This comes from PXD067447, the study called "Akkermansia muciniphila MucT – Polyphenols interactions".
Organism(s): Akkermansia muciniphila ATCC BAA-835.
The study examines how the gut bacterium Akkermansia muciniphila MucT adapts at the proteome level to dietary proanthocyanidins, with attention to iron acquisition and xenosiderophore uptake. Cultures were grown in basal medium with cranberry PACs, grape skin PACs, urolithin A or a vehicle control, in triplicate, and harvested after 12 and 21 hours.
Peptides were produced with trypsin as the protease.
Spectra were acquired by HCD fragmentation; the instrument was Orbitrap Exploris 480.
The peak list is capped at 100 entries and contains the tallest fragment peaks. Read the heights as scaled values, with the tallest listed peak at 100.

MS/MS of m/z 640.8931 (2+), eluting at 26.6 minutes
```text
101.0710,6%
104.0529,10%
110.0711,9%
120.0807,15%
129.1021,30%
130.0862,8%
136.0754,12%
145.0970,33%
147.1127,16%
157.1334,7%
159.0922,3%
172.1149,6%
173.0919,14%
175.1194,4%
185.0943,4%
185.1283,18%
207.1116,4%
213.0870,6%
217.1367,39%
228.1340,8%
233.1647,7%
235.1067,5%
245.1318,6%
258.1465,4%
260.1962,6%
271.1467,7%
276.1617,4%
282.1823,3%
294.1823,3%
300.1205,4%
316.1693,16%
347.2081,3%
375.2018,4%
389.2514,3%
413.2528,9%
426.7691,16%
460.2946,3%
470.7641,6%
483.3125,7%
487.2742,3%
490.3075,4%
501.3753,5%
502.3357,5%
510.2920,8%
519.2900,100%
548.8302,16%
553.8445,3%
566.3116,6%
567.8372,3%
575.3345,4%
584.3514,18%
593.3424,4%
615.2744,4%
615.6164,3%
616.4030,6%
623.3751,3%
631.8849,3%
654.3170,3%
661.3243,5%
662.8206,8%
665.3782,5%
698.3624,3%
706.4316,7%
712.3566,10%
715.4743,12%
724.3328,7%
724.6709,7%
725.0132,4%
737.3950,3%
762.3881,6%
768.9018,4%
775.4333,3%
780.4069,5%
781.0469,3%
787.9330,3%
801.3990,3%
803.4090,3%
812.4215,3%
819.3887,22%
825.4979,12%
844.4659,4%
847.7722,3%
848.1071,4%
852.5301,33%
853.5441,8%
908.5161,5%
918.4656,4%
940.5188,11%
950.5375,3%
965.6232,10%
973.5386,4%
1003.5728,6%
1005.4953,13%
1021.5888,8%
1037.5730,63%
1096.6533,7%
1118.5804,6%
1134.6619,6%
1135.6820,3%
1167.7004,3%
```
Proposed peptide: IAMIHVDKLLK
Certainty: near certain, 99%
Runners-up: none found
Formula: C59H105N15O14S
Monoisotopic mass: 1279.7686 Da
Precursor error: +2.4 ppm
Bonds covered: 9 of 10
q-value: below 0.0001
Neutral mass: 1279.772 Da
Residues whose order the peaks leave open: K8-L9
Explained peaks:
104.05,immonium M
110.07,immonium H
129.10,y1-H2O
130.09,y1-NH3
147.11,y1
157.13,a2
185.13,b2
260.20,y2
316.17,b3
426.77,y7++
483.31,y8++
501.38,y4
548.83,y9++
566.31,b5
567.84,b10++
584.35,y10++
616.40,y5
631.88,precursor-H2O++
665.38,b6
715.47,y6
762.39,b7-H2O
780.41,b7
852.53,y7
965.62,y8
1003.57,b9-H2O
1021.59,b9
1096.65,y9
1134.66,b10
1167.70,y10
Apparently also in the isolation window: TAGGLFLPDTAKEKPQEAEVISVGTGGRDEK (5+), giving b2 173.09, y6 661.32, y9 918.47, y10 1005.50, y11 1118.58